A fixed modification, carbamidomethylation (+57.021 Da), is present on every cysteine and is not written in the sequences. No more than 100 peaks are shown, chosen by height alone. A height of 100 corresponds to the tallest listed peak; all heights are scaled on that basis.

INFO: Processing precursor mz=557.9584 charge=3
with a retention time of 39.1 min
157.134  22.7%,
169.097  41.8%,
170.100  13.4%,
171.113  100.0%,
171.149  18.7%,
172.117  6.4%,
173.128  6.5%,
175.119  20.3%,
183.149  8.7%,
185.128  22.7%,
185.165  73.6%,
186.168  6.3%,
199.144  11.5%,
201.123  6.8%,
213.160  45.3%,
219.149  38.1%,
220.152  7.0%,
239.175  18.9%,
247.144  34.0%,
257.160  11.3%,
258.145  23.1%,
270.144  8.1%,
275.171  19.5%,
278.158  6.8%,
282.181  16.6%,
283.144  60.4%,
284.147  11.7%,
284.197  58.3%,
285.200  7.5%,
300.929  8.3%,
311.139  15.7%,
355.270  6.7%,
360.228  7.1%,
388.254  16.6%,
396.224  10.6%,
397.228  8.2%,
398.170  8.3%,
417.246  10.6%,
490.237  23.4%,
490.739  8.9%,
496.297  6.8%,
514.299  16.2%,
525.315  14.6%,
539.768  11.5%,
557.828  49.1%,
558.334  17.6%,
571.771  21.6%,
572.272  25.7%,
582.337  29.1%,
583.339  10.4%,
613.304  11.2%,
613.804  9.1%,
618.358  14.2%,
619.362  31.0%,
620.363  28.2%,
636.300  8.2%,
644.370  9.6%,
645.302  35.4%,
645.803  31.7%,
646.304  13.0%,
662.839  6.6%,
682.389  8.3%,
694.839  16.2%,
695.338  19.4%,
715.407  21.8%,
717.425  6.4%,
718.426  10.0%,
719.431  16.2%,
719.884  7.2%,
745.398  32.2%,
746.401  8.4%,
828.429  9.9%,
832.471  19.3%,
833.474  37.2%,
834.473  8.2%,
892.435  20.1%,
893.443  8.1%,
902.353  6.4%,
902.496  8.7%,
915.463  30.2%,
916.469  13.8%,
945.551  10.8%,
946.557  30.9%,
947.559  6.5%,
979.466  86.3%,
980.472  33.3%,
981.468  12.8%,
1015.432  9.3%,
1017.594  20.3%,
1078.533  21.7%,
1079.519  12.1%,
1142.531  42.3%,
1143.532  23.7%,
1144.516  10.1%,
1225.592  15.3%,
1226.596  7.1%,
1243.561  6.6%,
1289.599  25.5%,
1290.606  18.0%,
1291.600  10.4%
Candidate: VAIVFYSM[Oxidation]YGHIQK, confident, 99%
PTMs: oxidation on M8 | Monoisotopic mass: 1670.8490 Da | Mass error: +2.6 ppm | Backbone bonds with an ion: 11 of 13 | Order not shown by the fragments: V1-A2, Q13-K14
Interpreted peaks:
- b2, 171.113
- y8, 979.466
- b3, 284.197
- y9, 1142.531
- y10^2, 645.302
- y8 isotope, 980.472
- y6, 745.398
- y10^2 isotope, 645.803
- y8-CH4SO, 915.463
- y5, 582.337
- y9^2 isotope, 572.272
- y10, 1289.599
- y9 isotope, 1143.532
- y8^2, 490.237
- y2-NH3, 258.145
- y9-CH4SO, 1078.533
- y9^2, 571.771
- y7, 892.435
- y2, 275.171
- y11^2 isotope, 695.338
- y10 isotope, 1290.606
- y3, 388.254
- y11^2, 694.839
- y10-CH4SO, 1225.592
- y4, 525.315
- y8-CH4SO isotope, 916.469
- y10^2 2nd isotope, 646.304
- y8 2nd isotope, 981.468
- y9-CH4SO^2, 539.768
- y2-H2O, 257.160
- y10-CH4SO^2, 613.304
- y5 isotope, 583.339
- y10 2nd isotope, 1291.600
- y10-CH4SO^2 isotope, 613.804
- y8^2 isotope, 490.739
- y6 isotope, 746.401
- internal FYS, 398.170
- y10-H2O^2, 636.300
- y7 isotope, 893.443
- b3 isotope, 285.200
- internal IVF, 360.228
- y10-CH4SO isotope, 1226.596
- y11-CH4SO^2, 662.839
- b2 isotope, 172.117

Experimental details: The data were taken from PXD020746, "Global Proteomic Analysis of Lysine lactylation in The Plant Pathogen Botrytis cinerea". Sample details: organism: Botrytis cinerea; strain: B05.10; material: mycelium; genotype: wild type; medium: YEPD; extract: anti-lactyllysine enriched tryptic peptides. The digestion used trypsin. The peptide ions were fragmented by HCD; the mass spectrometer was Q Exactive HF.